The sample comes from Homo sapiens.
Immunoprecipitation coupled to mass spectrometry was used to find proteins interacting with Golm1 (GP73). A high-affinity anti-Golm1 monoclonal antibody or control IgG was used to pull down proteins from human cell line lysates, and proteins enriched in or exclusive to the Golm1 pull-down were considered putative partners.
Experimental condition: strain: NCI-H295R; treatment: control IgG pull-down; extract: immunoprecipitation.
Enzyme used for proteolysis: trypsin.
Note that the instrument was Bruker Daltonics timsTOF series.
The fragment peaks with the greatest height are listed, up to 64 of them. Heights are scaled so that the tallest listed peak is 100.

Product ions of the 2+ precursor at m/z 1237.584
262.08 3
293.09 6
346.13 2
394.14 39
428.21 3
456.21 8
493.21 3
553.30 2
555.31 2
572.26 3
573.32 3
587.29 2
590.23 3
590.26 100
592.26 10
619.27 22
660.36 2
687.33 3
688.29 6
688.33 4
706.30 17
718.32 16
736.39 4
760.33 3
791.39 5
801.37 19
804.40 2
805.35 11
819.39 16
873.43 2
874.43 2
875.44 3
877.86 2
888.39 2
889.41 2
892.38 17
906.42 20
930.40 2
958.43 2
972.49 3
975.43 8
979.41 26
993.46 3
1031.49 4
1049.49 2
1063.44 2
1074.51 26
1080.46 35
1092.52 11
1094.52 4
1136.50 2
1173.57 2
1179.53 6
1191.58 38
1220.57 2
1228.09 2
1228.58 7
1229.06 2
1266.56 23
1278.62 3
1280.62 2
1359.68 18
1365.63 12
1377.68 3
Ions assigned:
m/z 293.09: y2
m/z 394.14: y3
m/z 493.21: y4
m/z 590.26: y5
m/z 718.32: y6
m/z 805.35: y7
m/z 892.38: y8
m/z 979.41: y9
m/z 1080.46: y10
m/z 1179.53: y11
m/z 1266.56: y12
m/z 1365.63: y13
m/z 1063.44: y10-NH3
m/z 456.21: b5-NH3
m/z 619.27: b6-NH3
m/z 706.30: b7-NH3
m/z 819.39: b8-NH3
m/z 906.42: b9-NH3
m/z 1092.52: b11-NH3
m/z 1191.58: b12-NH3
m/z 1278.62: b13-NH3
m/z 1377.68: b14-NH3
m/z 1228.58: precursor-H2O(2+)
m/z 1229.06: precursor-NH3(2+)
m/z 262.08: internal TC(cam)
What it could be:
#1 QSSGLYSLSSVVSVTSSSQPVTC(cam)N: 0.99
PTMs: carbamidomethylation on C23; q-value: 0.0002; Measured neutral mass: 2473.153 Da; Cleavage: one end was not made by the enzyme; Order taken from the database: Q1-V11, C23-N24